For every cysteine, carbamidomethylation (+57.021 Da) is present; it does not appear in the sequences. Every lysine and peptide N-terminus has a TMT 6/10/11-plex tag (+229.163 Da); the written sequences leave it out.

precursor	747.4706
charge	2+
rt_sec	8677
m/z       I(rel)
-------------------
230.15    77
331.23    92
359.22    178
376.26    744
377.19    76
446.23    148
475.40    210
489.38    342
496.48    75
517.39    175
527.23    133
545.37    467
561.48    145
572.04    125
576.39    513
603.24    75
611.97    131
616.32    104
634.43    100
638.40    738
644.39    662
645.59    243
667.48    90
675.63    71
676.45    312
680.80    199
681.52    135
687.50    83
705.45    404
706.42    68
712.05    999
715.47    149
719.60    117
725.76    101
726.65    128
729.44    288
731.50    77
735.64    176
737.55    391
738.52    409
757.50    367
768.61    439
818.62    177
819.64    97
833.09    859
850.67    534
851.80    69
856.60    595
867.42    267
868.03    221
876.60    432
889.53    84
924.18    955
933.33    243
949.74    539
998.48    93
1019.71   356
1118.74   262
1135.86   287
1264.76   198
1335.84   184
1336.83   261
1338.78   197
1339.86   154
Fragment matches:
| m/z | ion |
|---|---|
| 376.26 | y(1) |
| 475.40 | y(2) |
| 638.40 | y(3) |
| 737.55 | y(4) |
| 850.67 | y(5) |
| 949.74 | y(6) |
| 1135.86 | y(8) |
| 359.22 | b(1) |
| 446.23 | b(2) |
| 545.37 | b(3) |
| 644.39 | b(4) |
| 757.50 | b(5) |
| 856.60 | b(6) |
| 1019.71 | b(7) |
| 1118.74 | b(8) |
| 331.23 | a(1) |
| 517.39 | a(3) |
| 738.52 | precursor-H2O^2+ |
| 377.19 | y(1) iso1 |
| 645.59 | b(4) iso1 |
| 851.80 | y(5) iso1 |
Candidates, best first:
  ESVVLVYVK | very strong
Modifications: only the fixed ones; Chemical formula: C65[13C]8H122N12[15N]2O18; Calculated mass: 1492.9271 Da; Matched intensity: 43%; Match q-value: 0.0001; Measured neutral mass: 1492.927 Da; Residues the ladder does not order: none

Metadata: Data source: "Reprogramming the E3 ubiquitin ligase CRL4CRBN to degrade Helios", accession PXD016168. Biological source: Homo sapiens. Recorded for this sample: run type: fraction series; strain: Jurkat; material: cells; health: T-cell acute lymphoblastic leukemia cell line; time: 4 hours; tmt channels: vehicle (DMSO) x3, ALV1 1 µM, ALV2 1 µM; fraction: 14. Digestion: trypsin. How were the spectra acquired? On Orbitrap Fusion Lumos, using CID. Fragment m/z values are accurate only to about 0.5.